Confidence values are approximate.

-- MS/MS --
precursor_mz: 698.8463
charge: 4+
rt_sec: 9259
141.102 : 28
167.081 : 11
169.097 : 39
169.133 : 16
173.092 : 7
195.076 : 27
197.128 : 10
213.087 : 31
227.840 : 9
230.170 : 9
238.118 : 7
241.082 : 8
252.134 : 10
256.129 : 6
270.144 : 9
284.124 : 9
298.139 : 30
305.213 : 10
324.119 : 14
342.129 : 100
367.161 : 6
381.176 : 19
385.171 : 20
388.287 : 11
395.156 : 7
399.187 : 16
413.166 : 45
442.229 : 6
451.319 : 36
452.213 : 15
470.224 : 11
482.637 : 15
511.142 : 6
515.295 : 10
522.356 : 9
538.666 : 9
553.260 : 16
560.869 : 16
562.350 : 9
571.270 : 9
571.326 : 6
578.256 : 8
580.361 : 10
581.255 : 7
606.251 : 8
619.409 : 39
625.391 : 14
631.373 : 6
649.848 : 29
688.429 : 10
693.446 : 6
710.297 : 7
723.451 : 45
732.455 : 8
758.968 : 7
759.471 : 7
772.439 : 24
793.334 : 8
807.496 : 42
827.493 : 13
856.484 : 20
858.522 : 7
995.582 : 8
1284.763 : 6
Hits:
1. (ac)-S(ph)ETAPAETATPAPVEK(tmtpro)S(ph)PAK(tmtpro) (65%)
2. (ac)-SET(ph)APAETATPAPVEK(tmtpro)S(ph)PAK(tmtpro) (30%)
Too few site-determining ions to place the modification firmly.
Protein: Histone H1.5 (H1-5, P16401); Protein positions: 2-21
Fragment annotation, taking the likeliest candidate: 342.13: b3-H3PO4 | 723.45: y8-H3PO4 2+ | 413.17: b4-H3PO4 | 807.50: y10-H3PO4 2+ | 169.10: internal-AP | 619.41: y3 | 451.32: y1 | 298.14: internal-PAE | 141.10: internal-AP-CO | 772.44: y8 2+ | 856.48: y10 2+ | 560.87: y5-H3PO4 2+ | 399.19: internal-ETAP | 169.13: internal-PV-CO | 625.39: y6-H3PO4 2+ | 470.22: internal-PAETA | 515.30: y8 3+ | 305.21: whole tag | 252.13: internal-TAP-H2O | 197.13: internal-PV | 688.43: y4-H3PO4 | 562.35: internal-EK(tmtpro) | 522.36: y2 | 571.27: internal-PAETAT | 270.14: internal-TAP | 241.08: b2-H3PO4 | 759.47: y9-H3PO4 2+ isotope | 581.26: b6-H3PO4 | 173.09: internal-TA | 758.97: y9-H3PO4 2+ | 710.30: b7-H3PO4 | 511.14: b4 | 571.33: y10 3+

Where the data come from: The sample material stems from Homo sapiens. Sample conditions: method: TMTpro 18-plex, Orbitrap HCD MS2. Digest: trypsin. Peptide fragmentation: HCD.